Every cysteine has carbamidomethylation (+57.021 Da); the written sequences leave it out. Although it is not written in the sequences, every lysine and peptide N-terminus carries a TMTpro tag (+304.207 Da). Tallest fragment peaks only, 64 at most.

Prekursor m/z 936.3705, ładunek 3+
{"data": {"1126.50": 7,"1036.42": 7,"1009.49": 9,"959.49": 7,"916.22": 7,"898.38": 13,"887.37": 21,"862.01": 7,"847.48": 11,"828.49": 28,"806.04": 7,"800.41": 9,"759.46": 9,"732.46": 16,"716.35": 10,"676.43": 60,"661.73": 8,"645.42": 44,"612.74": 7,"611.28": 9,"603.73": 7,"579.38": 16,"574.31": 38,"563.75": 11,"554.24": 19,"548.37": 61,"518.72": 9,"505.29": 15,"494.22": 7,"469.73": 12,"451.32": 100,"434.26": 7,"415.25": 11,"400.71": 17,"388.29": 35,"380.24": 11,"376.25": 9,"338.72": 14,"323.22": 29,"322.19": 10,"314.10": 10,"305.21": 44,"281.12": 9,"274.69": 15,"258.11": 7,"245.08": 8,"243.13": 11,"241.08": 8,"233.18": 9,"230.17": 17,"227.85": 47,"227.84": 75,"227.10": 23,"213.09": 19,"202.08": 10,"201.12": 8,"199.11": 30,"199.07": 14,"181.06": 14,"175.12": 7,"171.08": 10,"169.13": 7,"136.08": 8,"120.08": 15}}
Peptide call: SAS[+79.9663]S[+79.9663]DT[+79.9663]S[+79.9663]EELNSQDSPPK
Conf.: 0.15
Not ruled out: SASS[+79.9663]DT[+79.9663]S[+79.9663]EELNS[+79.9663]QDSPPK (confidence 0.10); SAS[+79.9663]S[+79.9663]DT[+79.9663]SEELNS[+79.9663]QDSPPK (confidence 0.10); SAS[+79.9663]S[+79.9663]DTS[+79.9663]EELNS[+79.9663]QDSPPK (confidence 0.05)
Positional isomers that this scan does not fully resolve.
Measured neutral mass: 2806.090 Da
Fragment matches under the best match:
m/z 451.32: y1
m/z 548.37: y2
m/z 274.69: y2^2
m/z 645.42: y3
m/z 323.22: y3^2
m/z 732.46: y4
m/z 847.48: y5
m/z 305.21: cleaved tag

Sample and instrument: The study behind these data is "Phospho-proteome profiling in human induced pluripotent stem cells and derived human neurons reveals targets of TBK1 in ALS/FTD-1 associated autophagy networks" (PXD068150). Derived from Homo sapiens. Experimental condition: method: TMTpro 18-plex, Orbitrap HCD MS2. enzyme=trypsin. The fragments were produced by HCD.